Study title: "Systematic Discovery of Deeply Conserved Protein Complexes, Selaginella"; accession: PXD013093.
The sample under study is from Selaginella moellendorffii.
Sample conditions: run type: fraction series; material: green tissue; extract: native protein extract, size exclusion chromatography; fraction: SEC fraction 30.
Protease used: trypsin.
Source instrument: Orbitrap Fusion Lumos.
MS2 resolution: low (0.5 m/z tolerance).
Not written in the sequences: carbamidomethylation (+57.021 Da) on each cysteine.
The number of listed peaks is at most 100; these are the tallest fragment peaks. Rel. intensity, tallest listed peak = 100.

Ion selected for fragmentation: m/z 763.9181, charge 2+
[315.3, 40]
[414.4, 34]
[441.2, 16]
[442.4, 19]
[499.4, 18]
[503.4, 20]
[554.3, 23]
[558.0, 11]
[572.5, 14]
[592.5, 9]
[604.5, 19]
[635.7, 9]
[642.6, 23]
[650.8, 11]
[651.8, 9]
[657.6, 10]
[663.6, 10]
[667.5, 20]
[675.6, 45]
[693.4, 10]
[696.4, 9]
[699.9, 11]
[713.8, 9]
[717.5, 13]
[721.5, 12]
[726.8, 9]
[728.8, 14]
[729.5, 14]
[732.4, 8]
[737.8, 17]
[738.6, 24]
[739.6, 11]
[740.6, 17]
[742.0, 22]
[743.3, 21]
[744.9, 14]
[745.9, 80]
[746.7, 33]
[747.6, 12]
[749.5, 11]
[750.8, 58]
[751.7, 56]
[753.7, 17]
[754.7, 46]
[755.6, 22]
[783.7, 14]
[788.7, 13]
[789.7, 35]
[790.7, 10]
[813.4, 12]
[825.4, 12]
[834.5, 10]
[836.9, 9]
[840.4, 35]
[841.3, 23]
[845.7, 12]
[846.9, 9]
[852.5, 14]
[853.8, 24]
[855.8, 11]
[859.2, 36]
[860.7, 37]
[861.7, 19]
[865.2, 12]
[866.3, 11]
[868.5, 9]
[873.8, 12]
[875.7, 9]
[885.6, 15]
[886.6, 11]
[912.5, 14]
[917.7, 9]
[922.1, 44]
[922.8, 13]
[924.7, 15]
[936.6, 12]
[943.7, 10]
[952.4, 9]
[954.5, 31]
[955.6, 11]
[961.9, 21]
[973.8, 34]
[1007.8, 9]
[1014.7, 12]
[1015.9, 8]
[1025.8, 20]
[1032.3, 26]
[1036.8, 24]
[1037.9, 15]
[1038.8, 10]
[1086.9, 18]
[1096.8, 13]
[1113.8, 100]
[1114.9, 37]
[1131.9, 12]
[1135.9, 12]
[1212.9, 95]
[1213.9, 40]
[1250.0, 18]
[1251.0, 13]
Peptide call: NYYLIAFEVVPAK, 99%
Mods: none
Calculated mass: 1525.8181 Da
Mass error: +2.3 ppm
Share of listed intensity explained: 37%
Backbone bonds with an ion: 9 of 12
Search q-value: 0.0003
Measured neutral mass: 1525.822 Da
Annotated peaks:
y3: 315.3
y4: 414.4
y6: 642.6
y7: 789.7
y8: 860.7
y9: 973.8
y10: 1086.9
y11: 1250.0
b3: 441.2
b4: 554.3
b5: 667.5
b6: 738.6
b7: 885.6
b8: 1014.7
b9: 1113.8
b10: 1212.9
b6-NH3: 721.5
b7-NH3: 868.5
b9-NH3: 1096.8
precursor-H2O(2+): 754.7
b6 13C: 739.6
y7 13C: 790.7
y8 13C: 861.7
b9 13C: 1114.9
b10 13C: 1213.9
y11 13C: 1251.0